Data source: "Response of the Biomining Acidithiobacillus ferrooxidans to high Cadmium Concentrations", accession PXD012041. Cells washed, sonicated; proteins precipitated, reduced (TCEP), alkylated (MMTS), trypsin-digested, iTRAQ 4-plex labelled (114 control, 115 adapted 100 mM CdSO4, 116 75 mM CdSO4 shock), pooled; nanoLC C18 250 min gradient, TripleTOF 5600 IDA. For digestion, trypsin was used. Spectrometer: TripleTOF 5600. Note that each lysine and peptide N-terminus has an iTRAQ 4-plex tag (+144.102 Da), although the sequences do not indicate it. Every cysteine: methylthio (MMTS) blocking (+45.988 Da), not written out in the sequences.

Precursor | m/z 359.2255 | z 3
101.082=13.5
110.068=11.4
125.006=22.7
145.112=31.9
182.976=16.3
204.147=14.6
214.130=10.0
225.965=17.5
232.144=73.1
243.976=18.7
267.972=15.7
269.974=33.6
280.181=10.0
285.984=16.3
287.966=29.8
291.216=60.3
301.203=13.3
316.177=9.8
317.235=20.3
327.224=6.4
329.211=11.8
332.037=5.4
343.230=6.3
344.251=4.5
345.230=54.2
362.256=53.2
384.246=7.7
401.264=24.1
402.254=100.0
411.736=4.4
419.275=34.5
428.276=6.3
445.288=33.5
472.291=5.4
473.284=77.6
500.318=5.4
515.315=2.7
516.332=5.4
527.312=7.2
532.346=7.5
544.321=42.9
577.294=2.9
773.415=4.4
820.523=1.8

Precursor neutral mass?
(m/z − 1.00728) × 3 = 1074.655 Da.

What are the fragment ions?
  291.216 y1
  419.275 y2
  232.144 b1
  345.230 b2
  473.284 b3
  544.321 b4
  401.264 y2-H2O
  402.254 y2-NH3
  204.147 a1
  317.235 a2
  445.288 a3
  516.332 a4
  145.112 tag ion

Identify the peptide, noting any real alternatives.
SLQALQK
Confidence in the match: very high, 99%